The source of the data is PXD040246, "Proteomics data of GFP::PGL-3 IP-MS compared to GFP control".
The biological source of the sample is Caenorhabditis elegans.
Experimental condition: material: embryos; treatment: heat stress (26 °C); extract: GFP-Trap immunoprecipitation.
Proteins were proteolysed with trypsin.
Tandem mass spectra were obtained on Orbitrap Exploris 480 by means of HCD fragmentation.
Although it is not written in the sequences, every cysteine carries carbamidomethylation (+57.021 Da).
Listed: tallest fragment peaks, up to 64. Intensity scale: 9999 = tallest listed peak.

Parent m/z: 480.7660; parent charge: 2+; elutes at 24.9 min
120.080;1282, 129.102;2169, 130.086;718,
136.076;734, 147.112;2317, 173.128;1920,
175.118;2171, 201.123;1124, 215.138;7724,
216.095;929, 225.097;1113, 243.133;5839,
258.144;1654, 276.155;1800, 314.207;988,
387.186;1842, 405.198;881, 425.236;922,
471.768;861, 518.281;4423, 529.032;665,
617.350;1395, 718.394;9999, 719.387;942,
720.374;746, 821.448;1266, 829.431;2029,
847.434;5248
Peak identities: 129.102 -> y1-H2O, 130.086 -> y1-NH3, 147.112 -> y1, 173.128 -> internal TV-CO, 201.123 -> internal TV, 215.138 -> a2, 243.133 -> b2, 258.144 -> y2-H2O, 276.155 -> y2, 314.207 -> internal TVL, 387.186 -> y3-H2O, 405.198 -> y3, 425.236 -> b4-H2O, 518.281 -> y4, 617.350 -> y5, 718.394 -> y6, 829.431 -> y7-H2O, 847.434 -> y7
Matches:
* IETVLEEK, probability 99%
PTMs: none
Formula: C42H73N9O16
Intensity explained: 83%
Order not shown by the fragments: none